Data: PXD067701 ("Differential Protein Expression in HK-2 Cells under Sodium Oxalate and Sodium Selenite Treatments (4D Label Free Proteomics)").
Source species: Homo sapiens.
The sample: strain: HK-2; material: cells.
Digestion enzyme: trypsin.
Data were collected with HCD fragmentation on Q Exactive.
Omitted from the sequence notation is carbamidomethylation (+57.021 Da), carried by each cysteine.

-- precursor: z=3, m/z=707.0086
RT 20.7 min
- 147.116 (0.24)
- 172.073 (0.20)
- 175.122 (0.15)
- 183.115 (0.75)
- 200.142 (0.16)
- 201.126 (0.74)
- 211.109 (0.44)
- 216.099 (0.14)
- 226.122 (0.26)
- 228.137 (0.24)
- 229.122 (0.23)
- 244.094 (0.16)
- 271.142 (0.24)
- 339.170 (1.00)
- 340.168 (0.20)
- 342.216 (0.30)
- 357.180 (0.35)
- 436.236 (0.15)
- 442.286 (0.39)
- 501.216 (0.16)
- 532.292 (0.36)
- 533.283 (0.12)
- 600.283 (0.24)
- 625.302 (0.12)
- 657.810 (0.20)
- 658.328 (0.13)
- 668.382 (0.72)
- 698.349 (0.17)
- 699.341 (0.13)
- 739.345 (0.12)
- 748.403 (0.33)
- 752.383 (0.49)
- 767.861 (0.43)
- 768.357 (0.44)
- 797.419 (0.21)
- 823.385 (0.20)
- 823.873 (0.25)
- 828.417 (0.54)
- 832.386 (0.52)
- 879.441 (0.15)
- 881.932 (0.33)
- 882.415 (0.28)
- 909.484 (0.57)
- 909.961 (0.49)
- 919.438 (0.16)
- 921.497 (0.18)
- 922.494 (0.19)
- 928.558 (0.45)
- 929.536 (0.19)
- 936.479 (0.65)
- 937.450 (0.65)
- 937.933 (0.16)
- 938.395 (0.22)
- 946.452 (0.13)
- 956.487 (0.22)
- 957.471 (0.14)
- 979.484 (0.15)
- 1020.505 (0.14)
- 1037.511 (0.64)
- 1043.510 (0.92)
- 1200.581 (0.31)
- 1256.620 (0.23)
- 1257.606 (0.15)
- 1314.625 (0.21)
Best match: EVQVEGYNYTGMGNSTNKK, 99%
Mods: none; Calculated mass: 2117.9688 Da; Error: +16.6 ppm; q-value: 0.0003; Protein's organism: Homo sapiens; Observed mass: 2118.004 Da; Peptide ends: one end was not made by the enzyme; Residues whose order the peaks leave open: E1-V2, G13-K18
Ions assigned:
| m/z | ion |
|---|---|
| 339.170 | b3-H2O |
| 201.126 | a2 |
| 937.450 | y17-NH3++ |
| 936.479 | y9 |
| 1037.511 | y10 |
| 832.386 | y15++ |
| 768.357 | y14++ isotope |
| 211.109 | b2-H2O |
| 767.861 | y14++ |
| 357.180 | b3 |
| 748.403 | y7 |
| 881.932 | y16++ |
| 1200.581 | y11 |
| 823.873 | y15-NH3++ |
| 147.116 | y1 |
| 229.122 | b2 |
| 1314.625 | y12 |
| 823.385 | y15-H2O++ |
| 657.810 | y12++ |
| 919.438 | y9-NH3 |
| 879.441 | y8 |
| 1020.505 | y10-NH3 |
| 739.345 | y13++ |